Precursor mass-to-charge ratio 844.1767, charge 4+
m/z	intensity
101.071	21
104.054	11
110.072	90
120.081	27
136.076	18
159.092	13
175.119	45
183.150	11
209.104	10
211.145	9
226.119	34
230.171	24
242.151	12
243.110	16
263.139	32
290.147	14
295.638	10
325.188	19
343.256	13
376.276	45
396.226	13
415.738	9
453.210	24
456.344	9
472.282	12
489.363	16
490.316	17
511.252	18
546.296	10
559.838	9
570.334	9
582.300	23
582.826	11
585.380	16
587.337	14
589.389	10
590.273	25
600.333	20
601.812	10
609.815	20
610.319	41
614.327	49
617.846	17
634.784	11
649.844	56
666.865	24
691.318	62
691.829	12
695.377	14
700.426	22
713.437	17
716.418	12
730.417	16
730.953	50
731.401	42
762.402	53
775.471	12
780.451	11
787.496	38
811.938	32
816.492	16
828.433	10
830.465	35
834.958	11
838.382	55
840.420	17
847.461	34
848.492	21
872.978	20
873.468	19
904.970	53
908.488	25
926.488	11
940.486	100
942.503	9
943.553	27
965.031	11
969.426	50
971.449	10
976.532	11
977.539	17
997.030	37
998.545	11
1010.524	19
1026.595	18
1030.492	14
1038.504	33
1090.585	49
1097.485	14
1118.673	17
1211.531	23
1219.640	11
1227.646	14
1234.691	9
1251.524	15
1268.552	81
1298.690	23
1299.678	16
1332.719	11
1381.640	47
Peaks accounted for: 175.12 is y1 +R, 290.15 is y2 +D, 453.21 is y3 +Y, 590.27 is y4 +H, 295.64 is y4(2+), 691.32 is y5 +T, 838.38 is y6 +F, 969.43 is y7 +M, 1097.49 is y8 +Q, 1211.53 is y9 +N, 1268.55 is y10 +G, 634.78 is y10(2+), 1381.64 is y11 +L, 1038.50 is y18(2+), 343.26 is b1 +(+229.16)-L, 456.34 is b2 +L, 585.38 is b3 +E, 716.42 is b4 +M, 830.47 is b5 +N, 943.55 is b6 +L, 1090.59 is b7 +M(+15.99), 1227.65 is b8 +H, 614.33 is b8(2+), 1298.69 is b9 +A, 649.84 is b9(2+), 762.40 is b11(2+) +PQ, 811.94 is b12(2+) +V, 847.46 is b13(2+) +A, 904.97 is b14(2+) +D, 940.49 is b15(2+) +A, 997.03 is b16(2+) +I, 1251.52 is y10-NH3, 1026.60 is b7-CH4SO, 1234.69 is b9-CH4SO, 209.10 is int HA, 226.12 is int PQ, 243.11 is int NQ, 325.19 is int PQV, 396.23 is int APQV, 511.25 is int PQVAD, 101.07 is Imm-Q, 104.05 is Imm-M, 110.07 is Imm-H, 120.08 is Imm-F, 136.08 is Imm-Y, 230.17 is tag ion
Ranked matches:
#1 (+229.16)-LLEMNLM(+15.99)HAPQVADAILGNQMFTHYDR (confidence 0.99)
Modifications: a TMT 6/10/11-plex tag on the N-terminus and oxidation on M7 | Elemental formula: C145[13C]4H234N39[15N]O43S3 | Explained intensity: 61% | Protein: Clathrin heavy chain 1 (Cltc, P11442) | Species: Rattus norvegicus | Order not shown by the fragments: P10-Q11

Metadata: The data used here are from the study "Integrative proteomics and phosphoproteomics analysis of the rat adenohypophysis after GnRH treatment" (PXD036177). Source species: Rattus norvegicus. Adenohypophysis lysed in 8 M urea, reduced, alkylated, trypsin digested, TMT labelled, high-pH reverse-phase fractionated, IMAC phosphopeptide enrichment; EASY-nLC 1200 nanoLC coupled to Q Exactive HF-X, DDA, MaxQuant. Conditions of this sample: material: adenohypophysis; multiplexed conditions: negative control and GnRH (gonadorelin) treated. Enzyme used for proteolysis: trypsin. Fragmentation was carried out by HCD.